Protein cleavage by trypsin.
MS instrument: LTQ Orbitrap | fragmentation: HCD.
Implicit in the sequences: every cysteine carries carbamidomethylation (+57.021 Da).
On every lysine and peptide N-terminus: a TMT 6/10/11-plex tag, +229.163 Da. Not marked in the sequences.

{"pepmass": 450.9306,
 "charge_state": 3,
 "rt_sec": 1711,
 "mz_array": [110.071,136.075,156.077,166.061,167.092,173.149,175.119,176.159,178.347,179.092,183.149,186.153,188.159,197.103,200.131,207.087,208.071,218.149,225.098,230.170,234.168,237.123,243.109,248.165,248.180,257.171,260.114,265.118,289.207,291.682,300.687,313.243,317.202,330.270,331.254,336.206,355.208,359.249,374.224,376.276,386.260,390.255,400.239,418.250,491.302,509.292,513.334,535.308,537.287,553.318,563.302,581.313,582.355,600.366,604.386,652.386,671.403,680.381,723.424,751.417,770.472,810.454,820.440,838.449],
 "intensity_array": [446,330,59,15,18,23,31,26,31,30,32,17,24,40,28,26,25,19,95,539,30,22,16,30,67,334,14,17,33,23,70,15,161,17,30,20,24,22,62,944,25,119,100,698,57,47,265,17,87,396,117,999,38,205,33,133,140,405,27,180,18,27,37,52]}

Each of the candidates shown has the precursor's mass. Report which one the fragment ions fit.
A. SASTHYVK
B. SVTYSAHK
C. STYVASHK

STYVASHK, candidate C. Matches among the b and y ions: 2 for A, 8 for B and 14 for C.

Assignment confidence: 0.99
Matched peaks: 110.07 immonium H, 136.08 immonium Y, 197.10 int. SH-CO, 207.09 int. SH-H2O, 225.10 int. SH, 230.17 tag ion, 237.12 int. TY-CO, 257.17 y2(2+), 265.12 int. TY, 289.21 a1, 291.68 y3-H2O(2+), 300.69 y3(2+), 317.20 b1, 336.21 y4(2+), 359.25 y1-NH3, 376.28 y1, 390.26 a2, 400.24 b2-H2O, 418.25 b2, 513.33 y2, 553.32 a3, 563.30 b3-H2O, 581.31 b3, 582.36 y3-H2O, 600.37 y3, 652.39 a4, 671.40 y4, 680.38 b4, 723.42 a5, 751.42 b5, 770.47 y5, 810.45 a6, 820.44 b6-H2O, 838.45 b6